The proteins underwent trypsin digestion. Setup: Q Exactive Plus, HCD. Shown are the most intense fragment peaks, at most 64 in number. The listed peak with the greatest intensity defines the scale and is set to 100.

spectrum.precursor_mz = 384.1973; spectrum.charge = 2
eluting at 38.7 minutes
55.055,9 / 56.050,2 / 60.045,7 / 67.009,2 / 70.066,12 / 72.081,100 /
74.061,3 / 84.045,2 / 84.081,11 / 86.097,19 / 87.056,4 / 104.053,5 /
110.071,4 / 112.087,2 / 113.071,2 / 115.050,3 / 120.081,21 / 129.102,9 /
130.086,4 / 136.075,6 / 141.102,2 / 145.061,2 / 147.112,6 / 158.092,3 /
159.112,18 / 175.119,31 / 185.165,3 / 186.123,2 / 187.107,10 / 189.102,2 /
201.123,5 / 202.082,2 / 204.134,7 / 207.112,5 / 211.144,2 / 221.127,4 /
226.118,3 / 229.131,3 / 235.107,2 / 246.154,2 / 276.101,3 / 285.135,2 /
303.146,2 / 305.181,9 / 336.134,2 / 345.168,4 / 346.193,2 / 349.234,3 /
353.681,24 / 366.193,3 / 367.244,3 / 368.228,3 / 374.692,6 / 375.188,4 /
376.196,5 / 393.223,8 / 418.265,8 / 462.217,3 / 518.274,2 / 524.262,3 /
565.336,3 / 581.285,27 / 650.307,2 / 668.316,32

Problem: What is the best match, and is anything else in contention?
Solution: VSGMFAR
Probability: 99%

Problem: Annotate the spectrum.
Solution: immonium S 60.05 | immonium V 72.08 | immonium M 104.05 | immonium R-NH3 112.09 | immonium F 120.08 | internal SG 145.06 | y1-NH3+ 158.09 | a2+ 159.11 | y1+ 175.12 | b2+ 187.11 | b3-H2O+ 226.12 | y2-NH3+ 229.13 | y2+ 246.15 | internal SGM 276.10 | internal GMF 336.13 | precursor-H2O++ 375.19 | y3-NH3+ 376.20 | y3+ 393.22 | y4+ 524.26 | y5+ 581.29 | y6-H2O+ 650.31 | y6+ 668.32

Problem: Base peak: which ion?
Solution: The signal at m/z 72.081 corresponds to immonium V, namely the immonium ion of valine.

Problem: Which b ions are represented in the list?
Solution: b2.